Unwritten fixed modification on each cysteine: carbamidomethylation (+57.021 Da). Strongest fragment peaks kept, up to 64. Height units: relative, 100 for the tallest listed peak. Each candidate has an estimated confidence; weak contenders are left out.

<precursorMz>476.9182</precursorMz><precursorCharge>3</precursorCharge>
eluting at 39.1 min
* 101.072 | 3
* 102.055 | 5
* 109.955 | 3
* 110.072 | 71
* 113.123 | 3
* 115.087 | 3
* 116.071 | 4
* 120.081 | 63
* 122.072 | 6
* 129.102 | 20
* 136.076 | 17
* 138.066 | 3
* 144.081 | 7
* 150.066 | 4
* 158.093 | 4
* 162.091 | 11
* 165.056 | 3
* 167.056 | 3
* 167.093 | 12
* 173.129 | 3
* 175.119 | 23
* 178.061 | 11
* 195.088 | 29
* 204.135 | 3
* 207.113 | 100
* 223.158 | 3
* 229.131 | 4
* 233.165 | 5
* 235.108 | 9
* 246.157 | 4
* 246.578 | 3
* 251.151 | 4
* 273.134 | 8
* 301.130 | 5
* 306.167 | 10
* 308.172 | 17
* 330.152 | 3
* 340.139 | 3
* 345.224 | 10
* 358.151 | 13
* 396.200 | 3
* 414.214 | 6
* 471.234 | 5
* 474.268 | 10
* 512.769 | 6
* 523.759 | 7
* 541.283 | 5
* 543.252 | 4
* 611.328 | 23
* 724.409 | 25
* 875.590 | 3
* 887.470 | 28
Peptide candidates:
- SFLGHYLHEVAR | 99%
PTMs: none
Formula: C66H97N19O17
Error: +1.2 ppm
Share of listed intensity explained: 81%
Cleavages seen: 10 of 11
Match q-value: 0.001
Peptide ends: one end was not made by the enzyme
Assignments: 102.055 = E immonium | 110.072 = H immonium | 120.081 = F immonium | 136.076 = Y immonium | 158.093 = y1-17 | 167.093 = internal GH-28 | 175.119 = y1 | 195.088 = internal GH | 207.113 = a2 | 223.158 = internal LH-28 | 229.131 = y2-17 | 235.108 = b2 | 246.157 = y2 | 251.151 = internal LH | 273.134 = internal HY-28 | 301.130 = internal HY | 306.167 = y5^2 | 308.172 = internal LGH | 345.224 = y3 | 358.151 = internal GHY | 414.214 = internal HYL | 471.234 = precursor-17^3 | 474.268 = y4 | 512.769 = y8^2 | 541.283 = y9^2 | 611.328 = y5 | 724.409 = y6 | 887.470 = y7

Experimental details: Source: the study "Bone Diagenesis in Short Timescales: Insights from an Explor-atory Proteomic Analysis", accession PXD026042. The sample was taken from Rattus rattus. Bone decalcified in 10% formic acid; the insoluble pellet was extracted with guanidine hydrochloride, buffer-exchanged, reduced, alkylated, trypsin-digested and C18-desalted; nanoLC-MS/MS on a Q Exactive Plus with a top-10 DDA method. Sample conditions: material: limb bone; extract: acid-insoluble guanidine hydrochloride extract. Peptides were produced with trypsin as the protease.